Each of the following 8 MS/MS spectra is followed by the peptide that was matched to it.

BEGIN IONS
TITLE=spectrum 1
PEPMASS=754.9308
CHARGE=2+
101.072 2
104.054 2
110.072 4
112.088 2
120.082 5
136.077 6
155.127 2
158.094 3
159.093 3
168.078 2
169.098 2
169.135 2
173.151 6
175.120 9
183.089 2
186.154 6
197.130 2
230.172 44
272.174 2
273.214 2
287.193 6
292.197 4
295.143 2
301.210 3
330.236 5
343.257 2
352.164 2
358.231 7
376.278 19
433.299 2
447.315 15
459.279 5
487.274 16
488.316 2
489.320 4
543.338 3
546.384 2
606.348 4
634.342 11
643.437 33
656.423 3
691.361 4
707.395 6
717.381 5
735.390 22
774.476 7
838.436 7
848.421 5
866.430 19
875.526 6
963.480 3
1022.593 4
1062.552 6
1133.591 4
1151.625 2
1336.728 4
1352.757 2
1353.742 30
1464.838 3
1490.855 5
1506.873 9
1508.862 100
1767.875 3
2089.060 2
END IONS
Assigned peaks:
| m/z | ion |
|---|---|
| 376.278 | y1 |
| 447.315 | y2 |
| 546.384 | y3 |
| 643.437 | y4 |
| 774.476 | y5 |
| 875.526 | y6 |
| 1022.593 | y7 |
| 287.193 | b1 |
| 358.231 | b2 |
| 487.274 | b3 |
| 634.342 | b4 |
| 735.390 | b5 |
| 866.430 | b6 |
| 963.480 | b7 |
| 1062.552 | b8 |
| 1133.591 | b9 |
| 717.381 | b5-H2O |
| 848.421 | b6-H2O |
| 330.236 | a2 |
| 459.279 | a3 |
| 606.348 | a4 |
| 707.395 | a5 |
| 838.436 | a6 |
| 1508.862 | parent |
| 169.135 | internal PV-CO |
| 197.130 | internal PV |
| 104.054 | imm(M) |
| 120.082 | imm(F) |
| 230.172 | whole tag |
Peptide call: (+229.16)-GAEFTMPVAK(+229.16)
Estimated probability: 99%

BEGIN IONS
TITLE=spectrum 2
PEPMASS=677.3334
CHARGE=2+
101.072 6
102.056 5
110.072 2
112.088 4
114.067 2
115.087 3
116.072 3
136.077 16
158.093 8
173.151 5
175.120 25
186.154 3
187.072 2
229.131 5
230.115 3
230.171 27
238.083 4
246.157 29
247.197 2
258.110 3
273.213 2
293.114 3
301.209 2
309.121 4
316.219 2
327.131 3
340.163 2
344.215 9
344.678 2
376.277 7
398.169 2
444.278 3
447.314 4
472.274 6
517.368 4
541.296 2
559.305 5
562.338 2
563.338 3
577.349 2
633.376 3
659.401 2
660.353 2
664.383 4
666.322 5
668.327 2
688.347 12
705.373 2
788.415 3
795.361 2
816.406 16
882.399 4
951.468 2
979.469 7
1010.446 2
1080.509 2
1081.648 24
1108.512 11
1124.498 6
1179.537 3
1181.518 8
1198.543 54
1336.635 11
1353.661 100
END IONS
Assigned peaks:
| m/z | ion |
|---|---|
| 175.120 | y1 |
| 246.157 | y2 |
| 666.322 | y5 |
| 795.361 | y6 |
| 882.399 | y7 |
| 1010.446 | y8 |
| 344.215 | b1 |
| 472.274 | b2 |
| 559.305 | b3 |
| 688.347 | b4 |
| 816.406 | b5 |
| 979.469 | b6 |
| 1108.512 | b7 |
| 1179.537 | b8 |
| 158.093 | y1-NH3 |
| 229.131 | y2-NH3 |
| 541.296 | b3-H2O |
| 316.219 | a1 |
| 444.278 | a2 |
| 660.353 | a4 |
| 788.415 | a5 |
| 668.327 | parent-H2O^2 |
| 1353.661 | parent |
| 101.072 | imm(Q) |
| 102.056 | imm(E) |
| 112.088 | imm(R-NH3) |
| 136.077 | imm(Y) |
| 230.171 | whole tag |
Peptide call: (+229.16)-NQSEQYEAR
Estimated probability: 99%

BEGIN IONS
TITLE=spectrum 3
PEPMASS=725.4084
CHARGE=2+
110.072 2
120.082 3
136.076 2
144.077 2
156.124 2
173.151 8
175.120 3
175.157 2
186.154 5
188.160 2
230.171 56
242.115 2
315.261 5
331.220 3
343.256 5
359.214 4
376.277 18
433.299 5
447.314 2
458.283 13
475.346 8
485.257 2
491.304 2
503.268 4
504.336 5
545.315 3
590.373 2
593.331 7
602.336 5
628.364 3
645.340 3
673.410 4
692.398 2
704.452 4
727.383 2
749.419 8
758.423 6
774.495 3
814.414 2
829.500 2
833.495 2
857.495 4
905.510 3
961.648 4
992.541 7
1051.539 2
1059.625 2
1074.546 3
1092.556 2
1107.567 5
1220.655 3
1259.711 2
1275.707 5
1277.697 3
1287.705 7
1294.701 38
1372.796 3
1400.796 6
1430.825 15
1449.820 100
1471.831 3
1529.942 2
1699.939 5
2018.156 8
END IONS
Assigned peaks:
| m/z | ion |
|---|---|
| 376.277 | y1 |
| 433.299 | y2 |
| 593.331 | y3 |
| 692.398 | y4 |
| 749.419 | y5 |
| 905.510 | y7 |
| 992.541 | y8 |
| 1107.567 | y9 |
| 343.256 | b1 |
| 458.283 | b2 |
| 545.315 | b3 |
| 602.336 | b4 |
| 758.423 | b6 |
| 857.495 | b7 |
| 1074.546 | b9 |
| 315.261 | a1 |
| 829.500 | a7 |
| 1449.820 | parent |
| 230.171 | whole tag |
Peptide call: (+229.16)-LDSGVGVC(+57.02)GK(+229.16)
Estimated probability: 99%

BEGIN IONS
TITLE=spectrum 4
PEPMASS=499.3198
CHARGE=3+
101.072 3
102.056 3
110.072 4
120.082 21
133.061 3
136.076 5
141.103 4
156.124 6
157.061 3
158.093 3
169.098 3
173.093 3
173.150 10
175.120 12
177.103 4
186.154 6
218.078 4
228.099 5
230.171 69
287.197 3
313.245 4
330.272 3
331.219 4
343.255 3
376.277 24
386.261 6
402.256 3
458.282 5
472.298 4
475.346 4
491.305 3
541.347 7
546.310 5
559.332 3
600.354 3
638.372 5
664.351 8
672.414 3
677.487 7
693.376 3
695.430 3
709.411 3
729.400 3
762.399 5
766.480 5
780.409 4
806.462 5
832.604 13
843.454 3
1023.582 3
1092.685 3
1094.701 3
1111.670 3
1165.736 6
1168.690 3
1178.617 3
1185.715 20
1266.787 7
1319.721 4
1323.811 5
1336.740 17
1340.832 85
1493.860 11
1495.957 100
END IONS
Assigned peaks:
| m/z | ion |
|---|---|
| 376.277 | y1 |
| 475.346 | y2 |
| 832.604 | y3 |
| 1094.701 | y5 |
| 1165.736 | y6 |
| 331.219 | b1 |
| 402.256 | b2 |
| 664.351 | b4 |
| 1495.957 | parent |
| 120.082 | imm(F) |
| 230.171 | whole tag |
Peptide call: (+229.16)-TAFDK(+229.16)VK(+229.16)
Estimated probability: 90%

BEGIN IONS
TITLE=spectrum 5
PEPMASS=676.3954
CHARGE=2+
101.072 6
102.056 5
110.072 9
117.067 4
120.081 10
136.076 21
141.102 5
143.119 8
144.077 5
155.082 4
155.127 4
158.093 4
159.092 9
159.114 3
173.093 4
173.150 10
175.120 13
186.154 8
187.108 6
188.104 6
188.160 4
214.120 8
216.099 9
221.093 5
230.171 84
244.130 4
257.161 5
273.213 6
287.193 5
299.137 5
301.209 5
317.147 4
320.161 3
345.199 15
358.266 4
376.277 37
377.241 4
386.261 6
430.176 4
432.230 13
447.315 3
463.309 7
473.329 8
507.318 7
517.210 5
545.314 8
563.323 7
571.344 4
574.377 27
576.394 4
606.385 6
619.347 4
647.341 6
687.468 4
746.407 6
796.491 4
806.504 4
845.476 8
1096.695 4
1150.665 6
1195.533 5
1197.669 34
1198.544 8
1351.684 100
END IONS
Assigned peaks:
| m/z | ion |
|---|---|
| 376.277 | y1 |
| 507.318 | y2 |
| 606.385 | y3 |
| 806.504 | y5 |
| 287.193 | b1 |
| 386.261 | b2 |
| 647.341 | b4 |
| 746.407 | b5 |
| 845.476 | b6 |
| 358.266 | a2 |
| 619.347 | a4 |
| 230.171 | whole tag |
Peptide call: (+229.16)-GVC(+57.02)TVVMK(+229.16)
Estimated probability: 90%

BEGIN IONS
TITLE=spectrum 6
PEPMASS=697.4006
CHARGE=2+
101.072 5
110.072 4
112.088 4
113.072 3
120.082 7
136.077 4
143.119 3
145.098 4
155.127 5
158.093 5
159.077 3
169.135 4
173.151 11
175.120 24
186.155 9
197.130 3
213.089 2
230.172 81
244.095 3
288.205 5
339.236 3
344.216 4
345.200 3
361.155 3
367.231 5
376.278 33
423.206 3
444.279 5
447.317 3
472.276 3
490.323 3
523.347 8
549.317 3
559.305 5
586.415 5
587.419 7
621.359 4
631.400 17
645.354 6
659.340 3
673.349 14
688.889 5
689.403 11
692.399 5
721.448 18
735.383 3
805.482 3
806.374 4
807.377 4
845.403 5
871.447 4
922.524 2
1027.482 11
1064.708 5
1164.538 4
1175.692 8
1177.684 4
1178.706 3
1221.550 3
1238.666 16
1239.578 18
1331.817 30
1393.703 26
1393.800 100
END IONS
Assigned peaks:
| m/z | ion |
|---|---|
| 376.278 | y1 |
| 523.347 | y2 |
| 721.448 | y4 |
| 922.524 | y6 |
| 344.216 | b2 |
| 472.276 | b3 |
| 559.305 | b4 |
| 673.349 | b5 |
| 871.447 | b7 |
| 444.279 | a3 |
| 645.354 | a5 |
| 688.889 | parent-NH3^2 |
| 1393.800 | parent |
| 101.072 | imm(Q) |
| 120.082 | imm(F) |
| 230.172 | whole tag |
Peptide call: (+229.16)-GGQSNPTFK(+229.16)
Estimated probability: 90%

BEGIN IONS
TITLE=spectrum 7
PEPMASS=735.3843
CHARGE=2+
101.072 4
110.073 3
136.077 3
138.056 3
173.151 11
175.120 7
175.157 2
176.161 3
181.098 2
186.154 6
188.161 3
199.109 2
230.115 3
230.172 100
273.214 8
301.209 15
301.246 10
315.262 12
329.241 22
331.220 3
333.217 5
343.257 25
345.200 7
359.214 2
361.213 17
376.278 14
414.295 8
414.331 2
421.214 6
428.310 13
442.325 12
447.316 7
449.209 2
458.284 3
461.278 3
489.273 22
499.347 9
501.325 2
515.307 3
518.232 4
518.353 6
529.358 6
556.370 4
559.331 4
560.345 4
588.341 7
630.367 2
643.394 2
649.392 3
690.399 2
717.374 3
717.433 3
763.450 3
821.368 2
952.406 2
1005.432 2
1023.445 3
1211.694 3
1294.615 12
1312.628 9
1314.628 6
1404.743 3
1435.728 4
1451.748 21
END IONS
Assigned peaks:
| m/z | ion |
|---|---|
| 376.278 | y1 |
| 447.316 | y2 |
| 518.353 | y3 |
| 301.209 | b1 |
| 952.406 | b6 |
| 1023.445 | b7 |
| 501.325 | y3-NH3 |
| 1005.432 | b7-H2O |
| 273.214 | a1 |
| 230.172 | whole tag |
Peptide call: (+229.16)-AC(+57.02)TENM(+15.99)AAK(+229.16)
Estimated probability: 90%

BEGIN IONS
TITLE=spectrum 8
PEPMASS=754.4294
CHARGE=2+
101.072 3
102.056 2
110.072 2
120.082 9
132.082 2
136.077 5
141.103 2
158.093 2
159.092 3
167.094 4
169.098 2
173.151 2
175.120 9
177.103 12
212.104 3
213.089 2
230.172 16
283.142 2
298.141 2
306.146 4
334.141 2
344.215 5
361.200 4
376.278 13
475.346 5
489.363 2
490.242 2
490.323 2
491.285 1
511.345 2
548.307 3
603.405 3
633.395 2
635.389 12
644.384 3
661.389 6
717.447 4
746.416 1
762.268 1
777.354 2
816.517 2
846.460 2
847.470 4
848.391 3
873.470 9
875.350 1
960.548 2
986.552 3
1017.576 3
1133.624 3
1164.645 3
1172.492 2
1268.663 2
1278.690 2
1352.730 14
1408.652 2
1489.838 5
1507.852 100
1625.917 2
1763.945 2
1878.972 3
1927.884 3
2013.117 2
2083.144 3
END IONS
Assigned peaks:
| m/z | ion |
|---|---|
| 175.120 | y1 |
| 635.389 | y5 |
| 847.470 | y7 |
| 960.548 | y8 |
| 1017.576 | y9 |
| 1164.645 | y10 |
| 344.215 | b1 |
| 491.285 | b2 |
| 548.307 | b3 |
| 661.389 | b4 |
| 873.470 | b6 |
| 986.552 | b7 |
| 1133.624 | b8 |
| 158.093 | y1-NH3 |
| 633.395 | a4 |
| 1507.852 | parent |
| 120.082 | imm(F) |
| 230.172 | whole tag |
Peptide call: (+229.16)-NFGLPDIFLSR
Estimated probability: 99%

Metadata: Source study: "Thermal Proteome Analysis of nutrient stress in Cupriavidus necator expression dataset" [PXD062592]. The biological source of the sample is Cupriavidus necator H16. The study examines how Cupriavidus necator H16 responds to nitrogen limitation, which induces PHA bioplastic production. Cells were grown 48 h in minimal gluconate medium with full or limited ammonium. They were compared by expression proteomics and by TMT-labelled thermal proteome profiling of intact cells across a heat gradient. The digesting enzyme was trypsin. Instrument: Q Exactive. These are deconvoluted peaks, so an ion of higher charge, the precursor included, can appear at its 1+ m/z.